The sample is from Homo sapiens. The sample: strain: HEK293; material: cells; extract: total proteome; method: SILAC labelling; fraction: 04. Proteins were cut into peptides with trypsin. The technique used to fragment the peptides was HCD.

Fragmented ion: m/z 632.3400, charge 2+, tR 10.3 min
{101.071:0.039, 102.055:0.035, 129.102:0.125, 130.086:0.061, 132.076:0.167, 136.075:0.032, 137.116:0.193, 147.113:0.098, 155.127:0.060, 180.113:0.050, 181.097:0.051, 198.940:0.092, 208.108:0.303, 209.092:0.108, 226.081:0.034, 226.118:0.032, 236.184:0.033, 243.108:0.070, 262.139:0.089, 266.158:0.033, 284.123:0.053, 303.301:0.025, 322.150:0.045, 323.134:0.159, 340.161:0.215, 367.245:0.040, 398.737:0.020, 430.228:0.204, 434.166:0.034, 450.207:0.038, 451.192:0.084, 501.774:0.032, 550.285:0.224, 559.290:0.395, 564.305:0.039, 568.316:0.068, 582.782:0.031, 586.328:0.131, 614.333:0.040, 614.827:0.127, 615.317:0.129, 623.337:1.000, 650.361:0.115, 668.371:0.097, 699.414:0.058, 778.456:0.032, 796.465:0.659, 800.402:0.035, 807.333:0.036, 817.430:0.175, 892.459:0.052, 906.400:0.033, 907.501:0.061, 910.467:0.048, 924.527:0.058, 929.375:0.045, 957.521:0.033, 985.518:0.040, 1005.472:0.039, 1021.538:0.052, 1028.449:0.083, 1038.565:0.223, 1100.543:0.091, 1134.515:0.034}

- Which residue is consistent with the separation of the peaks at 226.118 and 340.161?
  The gap amounts to 114.043; the matching residue is asparagine (N) at residue mass 114.043.

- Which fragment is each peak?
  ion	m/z
y1	147.113
y2	262.139
y4	430.228
y5	586.328
y6	699.414
y7	796.465
y7²⁺	398.737
y8	924.527
y9	1038.565
y10²⁺	568.316
b2	226.118
b3	340.161
b9²⁺	501.774
b10²⁺	559.290
y1-H2O	129.102
y1-NH3	130.086
y7-H2O	778.456
y8-NH3	907.501
y9-NH3	1021.538
b2-H2O	208.108
b2-NH3	209.092
b3-H2O	322.150
b3-NH3	323.134
b4-H2O	450.207
b4-NH3	451.192
b7-NH3	817.430
b9-NH3	985.518
b10-NH3	1100.543
b10-H2O²⁺	550.285
a1	101.071
p-H2O²⁺	623.337
internal NQ	243.108
internal PAD	284.123
internal PLR	367.245
internal PLRPAD	650.361

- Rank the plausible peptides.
  QPNQPLRPADK (prob. 0.99)

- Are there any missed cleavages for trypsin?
  No.

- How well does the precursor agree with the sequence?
  The error is -6.1 ppm, given a calculated m/z of 632.3438.

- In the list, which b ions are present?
  b2, b3, b9 and b10.